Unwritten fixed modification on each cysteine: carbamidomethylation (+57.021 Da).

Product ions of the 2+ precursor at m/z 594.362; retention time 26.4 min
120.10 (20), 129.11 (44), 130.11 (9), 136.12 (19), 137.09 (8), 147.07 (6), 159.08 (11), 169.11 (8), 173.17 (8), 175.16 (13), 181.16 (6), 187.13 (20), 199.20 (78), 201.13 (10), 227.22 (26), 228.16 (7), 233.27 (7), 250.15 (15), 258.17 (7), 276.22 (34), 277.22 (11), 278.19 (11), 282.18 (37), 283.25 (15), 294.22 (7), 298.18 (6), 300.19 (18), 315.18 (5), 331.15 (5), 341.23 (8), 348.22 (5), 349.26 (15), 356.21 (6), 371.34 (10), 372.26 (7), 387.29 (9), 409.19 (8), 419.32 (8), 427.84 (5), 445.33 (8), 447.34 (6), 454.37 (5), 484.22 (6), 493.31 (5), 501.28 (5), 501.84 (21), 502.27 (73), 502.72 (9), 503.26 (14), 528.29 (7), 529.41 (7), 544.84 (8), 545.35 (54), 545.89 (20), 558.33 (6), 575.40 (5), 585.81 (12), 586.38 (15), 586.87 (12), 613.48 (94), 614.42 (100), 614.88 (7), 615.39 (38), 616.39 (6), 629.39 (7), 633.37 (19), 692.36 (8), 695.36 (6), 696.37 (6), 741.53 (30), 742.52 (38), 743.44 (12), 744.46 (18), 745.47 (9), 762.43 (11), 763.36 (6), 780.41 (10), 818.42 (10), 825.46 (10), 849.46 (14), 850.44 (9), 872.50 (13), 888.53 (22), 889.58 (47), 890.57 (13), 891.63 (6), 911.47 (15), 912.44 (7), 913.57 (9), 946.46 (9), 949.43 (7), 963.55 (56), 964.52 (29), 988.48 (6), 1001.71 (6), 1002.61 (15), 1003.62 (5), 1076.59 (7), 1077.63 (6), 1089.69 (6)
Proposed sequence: VSLFKPEVLR
Estimated probability: 0.99
Other contenders: n/a
Modifications: none
Chemical formula: C56H94N14O14
Bond coverage: 7 of 9
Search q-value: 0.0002
From protein: Luciferase family protein (Nmar_1109, A9A4M7)
Organism: Nitrosopumilus maritimus
Measured neutral mass: 1186.709 Da
Ion assignments: y5 (613.48), b3-18 (282.18), y6 (741.53), y7 (888.53), b2 (187.13), imm F (120.10), b3 (300.19), y1 (175.16), a8 (872.50), a2 (159.08), y6^2+ (371.34), y3 (387.29), a4 (419.32), b2-18 (169.11), y9^2+ (544.84), b5-17 (558.33), b4 (447.34), y8 (1001.71), b5 (575.40)

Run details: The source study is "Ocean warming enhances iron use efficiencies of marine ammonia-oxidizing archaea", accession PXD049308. Biological source: Nitrosopumilus maritimus SCM1. Experimental condition: strain: SCM1; material: whole cells; medium: trace metal clean medium with 1 mM ammonia. The digest was prepared with trypsin. Acquisition instrument: Orbitrap Fusion. Low-resolution MS/MS; allow 0.5 m/z on fragment masses.